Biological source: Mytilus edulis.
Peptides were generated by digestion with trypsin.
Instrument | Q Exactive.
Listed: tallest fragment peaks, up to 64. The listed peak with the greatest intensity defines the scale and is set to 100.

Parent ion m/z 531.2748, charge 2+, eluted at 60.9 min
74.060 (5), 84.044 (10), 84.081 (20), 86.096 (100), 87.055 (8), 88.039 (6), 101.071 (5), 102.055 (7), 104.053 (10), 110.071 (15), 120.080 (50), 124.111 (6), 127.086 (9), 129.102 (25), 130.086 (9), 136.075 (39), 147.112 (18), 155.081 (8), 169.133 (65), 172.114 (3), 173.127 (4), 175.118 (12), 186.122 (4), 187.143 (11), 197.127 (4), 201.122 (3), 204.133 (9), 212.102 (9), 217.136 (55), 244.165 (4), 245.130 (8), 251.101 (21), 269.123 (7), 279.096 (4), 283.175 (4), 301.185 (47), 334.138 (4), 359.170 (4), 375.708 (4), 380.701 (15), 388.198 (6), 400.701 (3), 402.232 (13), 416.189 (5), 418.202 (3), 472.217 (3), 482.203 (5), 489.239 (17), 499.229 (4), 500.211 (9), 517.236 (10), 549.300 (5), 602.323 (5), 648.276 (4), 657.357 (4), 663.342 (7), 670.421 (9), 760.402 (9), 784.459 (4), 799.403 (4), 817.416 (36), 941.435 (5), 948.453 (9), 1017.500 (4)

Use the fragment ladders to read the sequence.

The 2+ precursor at m/z 531.2748 corresponds to a neutral mass of 1060.535 Da.

y-ion ladder, read starting at the C-terminus, from H2O plus a proton (19.018):
y1 147.112: +128.094 = K
y2 204.133: +57.021 = G
y3 301.185: +97.052 = P
y4 402.232: +101.047 = T
y5 549.300: +147.068 = F
y6 663.342: +114.042 = N
y7 760.402: +97.060 = P
y8 817.416: +57.014 = G
y9 948.453: +131.037 = M
Delta (MH+ - last y): 113.09 = L/I

Calculated mass 1060.538 Da; matched peptide IMGPNFTPGK. Note that the steps do not separate L from I.

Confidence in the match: confident
Fragment assignments: 74.060 T immonium, 84.081 K-NH3 immonium, 86.096 L/I immonium, 87.055 N immonium, 104.053 M immonium, 120.080 F immonium, 127.086 int(GP-CO), 129.102 y1-H2O, 130.086 y1-NH3, 147.112 y1, 155.081 int(GP), 186.122 y2-H2O, 204.133 y2, 212.102 int(PN), 217.136 a2, 245.130 b2, 269.123 int(GPN), 283.175 y3-H2O, 301.185 y3, 359.170 int(PNF), 380.701 y7 2+, 400.701 y8-NH3 2+, 402.232 y4, 416.189 int(GPNF), 549.300 y5, 663.342 y6, 760.402 y7, 799.403 y8-H2O, 817.416 y8, 948.453 y9
Likely interfering peptide: FADYNKETHPNGFLANER, charge 4, m/z 531.50; its peaks: 175.118 y1, 334.138 b3, 418.202 y3, 489.239 y4, 602.323 y5, 1017.500 y9